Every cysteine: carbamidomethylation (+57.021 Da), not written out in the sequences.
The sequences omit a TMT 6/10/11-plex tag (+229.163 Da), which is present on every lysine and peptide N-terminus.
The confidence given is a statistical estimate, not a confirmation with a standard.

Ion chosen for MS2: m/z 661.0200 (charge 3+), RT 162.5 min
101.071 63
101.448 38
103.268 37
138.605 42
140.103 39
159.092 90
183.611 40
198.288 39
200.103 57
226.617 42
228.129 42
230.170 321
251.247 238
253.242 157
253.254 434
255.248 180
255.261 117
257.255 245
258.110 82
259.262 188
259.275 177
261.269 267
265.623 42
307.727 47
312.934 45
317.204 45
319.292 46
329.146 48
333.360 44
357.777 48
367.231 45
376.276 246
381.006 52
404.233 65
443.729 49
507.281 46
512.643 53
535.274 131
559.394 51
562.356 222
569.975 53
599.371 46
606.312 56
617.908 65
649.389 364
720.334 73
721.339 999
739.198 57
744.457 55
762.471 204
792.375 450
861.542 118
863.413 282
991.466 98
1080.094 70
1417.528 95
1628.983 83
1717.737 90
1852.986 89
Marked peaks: 101.071 is imm Q | 159.092 is imm W | 200.103 is internal AQ | 230.170 is cleaved tag | 258.110 is internal QE | 317.204 is b1 | 329.146 is internal AQE | 376.276 is y1 | 404.233 is b2 | 507.281 is a3 | 535.274 is b3 | 562.356 is y2 | 606.312 is b4 | 649.389 is y3 | 721.339 is b5 | 744.457 is y4-H2O | 762.471 is y4 | 792.375 is b6 | 861.542 is y5 | 863.413 is b7 | 991.466 is b8
Call: SSMADAAQEVLSWK [0.99]
Precursor error: -0.5 ppm
Intensity explained: 53%
Bonds covered: 13 of 13
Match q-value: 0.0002
Taxon: Mytilus galloprovincialis
Residues the ladder does not order: none

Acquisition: Taxon: Mytilus galloprovincialis. Sample conditions: material: oocytes; multiplexed conditions: seawater control, DMSO 1.5 M, ethylene glycol 1.5 M, each cryoprotectant with flash freezing or monitored slow freezing; fraction: 6. Enzyme: trypsin. Mass spectrometer used: LTQ Orbitrap Elite.